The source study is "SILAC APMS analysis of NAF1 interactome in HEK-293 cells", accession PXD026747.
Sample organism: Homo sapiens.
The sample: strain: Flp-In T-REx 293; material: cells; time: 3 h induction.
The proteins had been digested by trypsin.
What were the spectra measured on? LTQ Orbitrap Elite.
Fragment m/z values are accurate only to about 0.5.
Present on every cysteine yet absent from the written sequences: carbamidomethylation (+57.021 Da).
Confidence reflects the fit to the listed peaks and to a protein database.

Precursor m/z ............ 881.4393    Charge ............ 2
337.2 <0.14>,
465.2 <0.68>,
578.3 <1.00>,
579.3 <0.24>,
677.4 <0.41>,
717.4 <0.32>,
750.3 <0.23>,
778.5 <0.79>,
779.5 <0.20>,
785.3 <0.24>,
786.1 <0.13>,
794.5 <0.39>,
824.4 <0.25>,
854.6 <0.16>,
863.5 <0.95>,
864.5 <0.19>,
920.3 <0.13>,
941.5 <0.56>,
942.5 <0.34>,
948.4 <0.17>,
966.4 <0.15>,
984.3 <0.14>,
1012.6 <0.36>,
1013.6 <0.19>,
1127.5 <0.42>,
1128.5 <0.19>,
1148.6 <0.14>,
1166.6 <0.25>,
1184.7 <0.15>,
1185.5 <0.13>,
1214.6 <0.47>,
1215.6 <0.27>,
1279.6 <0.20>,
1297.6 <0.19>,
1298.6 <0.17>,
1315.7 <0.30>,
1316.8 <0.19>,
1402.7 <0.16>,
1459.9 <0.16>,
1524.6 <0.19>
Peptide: SSGAGSTSDAYTVIQVGR(+6) [0.99]
PTMs: a heavy SILAC label on R18
Chemical formula: C66[13C]6H118N22O29
Intensity explained: 74%
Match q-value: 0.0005
Species: Homo sapiens
Matched peaks: 337.2 = y3 | 465.2 = y4 | 578.3 = y5 | 579.3 = y5 isotope | 677.4 = y6 | 750.3 = b9 | 778.5 = y7 | 779.5 = y7 isotope | 794.5 = y16²⁺ | 941.5 = y8 | 942.5 = y8 isotope | 966.4 = b11-H2O | 984.3 = b11 | 1012.6 = y9 | 1013.6 = y9 isotope | 1127.5 = y10 | 1128.5 = y10 isotope | 1166.6 = b13-H2O | 1214.6 = y11 | 1215.6 = y11 isotope | 1279.6 = b14-H2O | 1297.6 = b14 | 1315.7 = y12 | 1316.8 = y12 isotope | 1402.7 = y13 | 1459.9 = y14 | 1524.6 = b16